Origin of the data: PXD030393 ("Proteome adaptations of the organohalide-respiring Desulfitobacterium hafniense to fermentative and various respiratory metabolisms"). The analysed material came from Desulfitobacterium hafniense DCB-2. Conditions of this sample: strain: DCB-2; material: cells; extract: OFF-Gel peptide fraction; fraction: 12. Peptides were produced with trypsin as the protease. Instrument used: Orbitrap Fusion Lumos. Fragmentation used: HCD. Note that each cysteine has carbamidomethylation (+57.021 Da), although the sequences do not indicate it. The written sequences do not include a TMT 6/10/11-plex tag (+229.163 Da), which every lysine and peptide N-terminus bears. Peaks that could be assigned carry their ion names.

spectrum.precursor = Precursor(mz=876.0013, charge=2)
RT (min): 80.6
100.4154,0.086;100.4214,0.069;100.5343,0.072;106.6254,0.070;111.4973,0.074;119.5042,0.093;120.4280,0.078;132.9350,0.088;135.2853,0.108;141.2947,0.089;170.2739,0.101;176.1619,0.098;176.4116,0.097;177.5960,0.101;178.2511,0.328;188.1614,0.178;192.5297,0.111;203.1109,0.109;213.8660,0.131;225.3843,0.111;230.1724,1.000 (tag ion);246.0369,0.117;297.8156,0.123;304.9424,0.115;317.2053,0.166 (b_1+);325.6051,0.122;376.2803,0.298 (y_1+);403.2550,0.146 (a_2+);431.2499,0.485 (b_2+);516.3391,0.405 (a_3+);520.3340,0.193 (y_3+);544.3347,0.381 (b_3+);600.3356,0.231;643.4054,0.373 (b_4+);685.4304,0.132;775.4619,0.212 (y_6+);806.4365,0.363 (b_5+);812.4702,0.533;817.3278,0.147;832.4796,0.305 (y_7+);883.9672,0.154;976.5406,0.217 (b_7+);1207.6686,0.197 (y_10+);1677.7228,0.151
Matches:
1. SNIVM[Dioxidation]LGPTGSGK, probable
Mods: dioxidation on M5
Precursor mass error: +10.3 ppm
Bonds covered: 9 of 12
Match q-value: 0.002
Species: Desulfitobacterium hafniense